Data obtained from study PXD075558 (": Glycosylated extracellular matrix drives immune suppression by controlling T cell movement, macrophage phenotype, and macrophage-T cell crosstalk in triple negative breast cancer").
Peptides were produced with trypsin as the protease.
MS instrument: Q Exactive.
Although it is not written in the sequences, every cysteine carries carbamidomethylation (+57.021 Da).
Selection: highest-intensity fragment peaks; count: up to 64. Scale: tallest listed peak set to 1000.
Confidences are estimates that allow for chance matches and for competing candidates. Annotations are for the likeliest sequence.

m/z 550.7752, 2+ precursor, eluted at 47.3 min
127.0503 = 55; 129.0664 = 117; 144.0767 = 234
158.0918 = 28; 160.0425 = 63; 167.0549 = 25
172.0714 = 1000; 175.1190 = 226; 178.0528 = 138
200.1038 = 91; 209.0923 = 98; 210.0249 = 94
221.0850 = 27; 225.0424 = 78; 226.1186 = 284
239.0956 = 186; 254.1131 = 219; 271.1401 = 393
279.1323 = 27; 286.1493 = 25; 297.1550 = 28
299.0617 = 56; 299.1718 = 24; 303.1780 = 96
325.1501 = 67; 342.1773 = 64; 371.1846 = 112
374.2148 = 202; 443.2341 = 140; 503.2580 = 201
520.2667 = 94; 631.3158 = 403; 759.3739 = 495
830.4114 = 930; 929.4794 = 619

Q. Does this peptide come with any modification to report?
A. Yes. On the peptide: carbamylation on the N-terminus.

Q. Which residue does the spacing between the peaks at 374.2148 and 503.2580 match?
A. A residue mass of 129.0426, that of glutamate (E), matches the observed gap of 129.0432.

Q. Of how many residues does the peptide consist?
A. It has 9 residues.

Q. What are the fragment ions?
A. 175.1190: y1+ +R, 303.1780: y2+ +Q, 374.2148: y3+ +A, 503.2580: y4+ +E, 631.3158: y5+ +Q, 759.3739: y6+ +Q, 830.4114: y7+ +A, 929.4794: y8+ +V, 172.0714: b1+ +(carb)-Q, 271.1401: b2+ +V, 342.1773: b3+ +A, 158.0918: y1-NH3+, 286.1493: y2-NH3+, 371.1846: y6-H2O++, 254.1131: b2-NH3+, 325.1501: b3-NH3+, 144.0767: a1+, 200.1038: int AQ, 299.1718: int VAQ

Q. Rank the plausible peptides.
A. (carb)-QVAQQEAQR
How sure: 0.85
Other possibilities: none in contention

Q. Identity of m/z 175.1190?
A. The peak at m/z 175.1190 is the ion y1+, which here means the last residue (R), charge 1+.

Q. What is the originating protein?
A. Prohibitin-2 (PHB2, Q99623), residues 201 to 209.

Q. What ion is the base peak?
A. The ion b1+ gives the peak at m/z 172.0714; it corresponds to the first residue (Q), charge 1+.